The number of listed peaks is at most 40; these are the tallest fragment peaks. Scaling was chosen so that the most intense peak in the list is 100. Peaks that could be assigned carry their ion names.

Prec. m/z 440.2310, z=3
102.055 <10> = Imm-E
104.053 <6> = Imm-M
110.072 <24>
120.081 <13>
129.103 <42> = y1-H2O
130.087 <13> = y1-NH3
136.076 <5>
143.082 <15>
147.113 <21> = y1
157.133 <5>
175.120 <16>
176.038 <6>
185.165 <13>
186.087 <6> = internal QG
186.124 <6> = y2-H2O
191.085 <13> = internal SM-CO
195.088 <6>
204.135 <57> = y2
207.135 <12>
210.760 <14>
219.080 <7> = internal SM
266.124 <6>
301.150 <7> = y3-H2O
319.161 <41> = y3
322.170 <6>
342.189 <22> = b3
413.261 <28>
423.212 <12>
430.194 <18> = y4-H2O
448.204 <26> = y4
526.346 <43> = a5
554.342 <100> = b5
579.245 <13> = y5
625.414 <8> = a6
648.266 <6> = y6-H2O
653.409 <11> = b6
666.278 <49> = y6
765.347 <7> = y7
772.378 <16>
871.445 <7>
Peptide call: RQGVLVSMEN(+0.98)GK, probability 0.99
Modified residues: deamidation on N10 | Elemental formula: C54H95N17O19S | Error: +0.1 ppm | Matched intensity: 73% | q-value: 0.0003 | Organism: Bacillus subtilis | Measured neutral mass: 1317.671 Da

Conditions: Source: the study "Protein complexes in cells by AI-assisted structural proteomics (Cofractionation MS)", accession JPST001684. Sample species: Bacillus subtilis subsp. subtilis str. 168. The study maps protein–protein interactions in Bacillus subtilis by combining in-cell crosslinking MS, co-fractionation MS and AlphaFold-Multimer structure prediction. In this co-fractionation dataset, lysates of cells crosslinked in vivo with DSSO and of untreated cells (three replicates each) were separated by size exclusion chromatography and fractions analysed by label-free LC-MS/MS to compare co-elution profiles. Experimental condition: strain: 168. Protein digestion was performed with trypsin. Instrument | Q Exactive.